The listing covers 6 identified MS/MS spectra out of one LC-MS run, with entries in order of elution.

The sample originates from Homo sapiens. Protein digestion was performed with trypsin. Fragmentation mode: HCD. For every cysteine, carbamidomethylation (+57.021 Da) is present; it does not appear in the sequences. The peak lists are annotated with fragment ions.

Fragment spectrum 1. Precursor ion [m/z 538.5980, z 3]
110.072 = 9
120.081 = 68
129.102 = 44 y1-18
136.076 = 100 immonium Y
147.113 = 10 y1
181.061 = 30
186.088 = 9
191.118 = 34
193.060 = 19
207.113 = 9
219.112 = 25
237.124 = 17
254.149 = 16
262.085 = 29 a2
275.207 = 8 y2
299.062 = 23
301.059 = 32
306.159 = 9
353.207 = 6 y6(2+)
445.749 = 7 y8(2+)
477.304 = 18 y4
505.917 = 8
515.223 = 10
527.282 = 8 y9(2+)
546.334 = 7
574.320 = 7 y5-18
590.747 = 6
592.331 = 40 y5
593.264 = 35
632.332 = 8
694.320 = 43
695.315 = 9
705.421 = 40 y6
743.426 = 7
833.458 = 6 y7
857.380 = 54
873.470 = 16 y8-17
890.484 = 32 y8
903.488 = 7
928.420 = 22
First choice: (+43.01)-N(+0.98)MASLYGQLDTTKK
Posterior probability: 0.98
Runners-up: none in contention
Mods: carbamylation on the N-terminus and deamidation on N1 | Explained intensity: 42% | Observed mass: 1612.772 Da

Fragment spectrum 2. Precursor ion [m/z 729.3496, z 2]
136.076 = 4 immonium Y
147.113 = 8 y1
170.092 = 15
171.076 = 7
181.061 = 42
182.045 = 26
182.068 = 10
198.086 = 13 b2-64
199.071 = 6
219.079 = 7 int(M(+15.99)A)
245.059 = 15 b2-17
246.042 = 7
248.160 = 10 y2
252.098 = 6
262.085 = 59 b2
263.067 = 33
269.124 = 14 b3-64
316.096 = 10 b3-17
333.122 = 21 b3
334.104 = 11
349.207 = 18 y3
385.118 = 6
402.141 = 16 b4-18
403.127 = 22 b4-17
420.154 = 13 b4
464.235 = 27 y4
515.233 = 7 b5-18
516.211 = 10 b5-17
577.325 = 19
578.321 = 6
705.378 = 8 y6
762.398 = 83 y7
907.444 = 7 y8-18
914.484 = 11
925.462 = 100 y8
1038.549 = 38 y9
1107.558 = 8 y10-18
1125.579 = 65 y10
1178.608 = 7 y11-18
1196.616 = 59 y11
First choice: NM(+15.99)ASLYGQLDTTK
Posterior probability: 0.99
Runners-up: none in contention
Mods: oxidation on M2 | Explained intensity: 76% | Observed mass: 1456.685 Da

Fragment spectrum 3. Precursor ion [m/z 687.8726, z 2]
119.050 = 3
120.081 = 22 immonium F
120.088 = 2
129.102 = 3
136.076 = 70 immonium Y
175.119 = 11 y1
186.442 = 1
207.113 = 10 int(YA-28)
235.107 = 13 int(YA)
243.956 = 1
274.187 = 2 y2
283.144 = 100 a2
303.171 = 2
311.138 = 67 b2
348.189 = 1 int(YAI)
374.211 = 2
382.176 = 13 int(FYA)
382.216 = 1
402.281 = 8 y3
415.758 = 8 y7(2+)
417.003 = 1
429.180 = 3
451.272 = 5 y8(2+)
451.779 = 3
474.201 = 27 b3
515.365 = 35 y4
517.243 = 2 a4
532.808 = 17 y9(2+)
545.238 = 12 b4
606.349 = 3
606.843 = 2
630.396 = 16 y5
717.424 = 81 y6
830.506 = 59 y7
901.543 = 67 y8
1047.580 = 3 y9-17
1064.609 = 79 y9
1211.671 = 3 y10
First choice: YFYAISDIKVR
Posterior probability: 0.99
Runners-up: none in contention
Mods: none | Explained intensity: 96% | Observed mass: 1373.731 Da

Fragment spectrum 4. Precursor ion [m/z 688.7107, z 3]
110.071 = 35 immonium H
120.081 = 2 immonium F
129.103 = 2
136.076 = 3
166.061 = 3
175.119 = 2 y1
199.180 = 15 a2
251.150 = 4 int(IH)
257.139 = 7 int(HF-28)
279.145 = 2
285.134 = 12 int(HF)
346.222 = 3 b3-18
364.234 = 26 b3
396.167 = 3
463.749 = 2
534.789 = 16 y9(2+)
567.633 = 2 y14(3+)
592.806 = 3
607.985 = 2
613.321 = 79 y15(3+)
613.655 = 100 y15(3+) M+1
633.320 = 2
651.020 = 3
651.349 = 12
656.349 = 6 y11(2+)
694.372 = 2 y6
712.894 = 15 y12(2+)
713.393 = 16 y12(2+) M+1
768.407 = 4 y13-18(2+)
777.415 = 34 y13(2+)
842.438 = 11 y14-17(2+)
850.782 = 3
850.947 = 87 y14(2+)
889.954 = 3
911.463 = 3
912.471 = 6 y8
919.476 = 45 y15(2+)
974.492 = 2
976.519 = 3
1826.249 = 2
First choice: IIHFEIKDRFAFFAGPR
Posterior probability: 0.99
Runners-up: none in contention
Mods: none | Explained intensity: 91% | Observed mass: 2063.110 Da

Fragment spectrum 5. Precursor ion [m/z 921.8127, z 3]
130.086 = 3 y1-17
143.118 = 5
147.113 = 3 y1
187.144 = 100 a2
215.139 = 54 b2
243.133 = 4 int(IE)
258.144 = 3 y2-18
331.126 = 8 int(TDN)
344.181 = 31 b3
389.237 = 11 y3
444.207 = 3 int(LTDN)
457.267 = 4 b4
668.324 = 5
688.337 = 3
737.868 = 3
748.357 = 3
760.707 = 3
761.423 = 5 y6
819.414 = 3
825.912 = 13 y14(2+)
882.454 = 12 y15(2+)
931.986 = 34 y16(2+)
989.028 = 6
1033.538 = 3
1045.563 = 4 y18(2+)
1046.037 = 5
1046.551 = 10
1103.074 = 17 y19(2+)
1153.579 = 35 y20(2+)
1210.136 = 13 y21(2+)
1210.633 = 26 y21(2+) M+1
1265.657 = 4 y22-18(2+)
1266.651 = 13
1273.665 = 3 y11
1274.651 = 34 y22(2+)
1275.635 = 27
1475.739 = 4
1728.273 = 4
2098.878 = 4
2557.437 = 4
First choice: TIELTDNIVITFESGRPDQMILEK isolated at M+1
Posterior probability: 0.90
Runners-up: none in contention
Mods: none | Explained intensity: 80% | Observed mass: 2762.416 Da (M+1 peak)

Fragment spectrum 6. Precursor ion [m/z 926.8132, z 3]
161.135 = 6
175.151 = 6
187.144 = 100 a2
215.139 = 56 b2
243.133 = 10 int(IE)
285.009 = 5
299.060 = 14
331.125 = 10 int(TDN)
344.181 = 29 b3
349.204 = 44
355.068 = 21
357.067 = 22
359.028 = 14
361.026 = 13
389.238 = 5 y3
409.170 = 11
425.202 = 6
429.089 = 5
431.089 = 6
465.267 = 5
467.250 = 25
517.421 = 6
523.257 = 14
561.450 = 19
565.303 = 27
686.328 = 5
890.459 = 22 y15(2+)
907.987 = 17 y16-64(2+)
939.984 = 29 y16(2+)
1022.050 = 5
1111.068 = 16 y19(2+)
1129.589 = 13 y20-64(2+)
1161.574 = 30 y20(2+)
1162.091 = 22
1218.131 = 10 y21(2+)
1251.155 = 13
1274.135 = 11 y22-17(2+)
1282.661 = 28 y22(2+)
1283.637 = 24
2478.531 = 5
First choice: TIELTDNIVITFESGRPDQM(+15.99)ILEK
Posterior probability: 0.90
Runners-up: none in contention
Mods: oxidation on M20 | Explained intensity: 53% | Observed mass: 2777.418 Da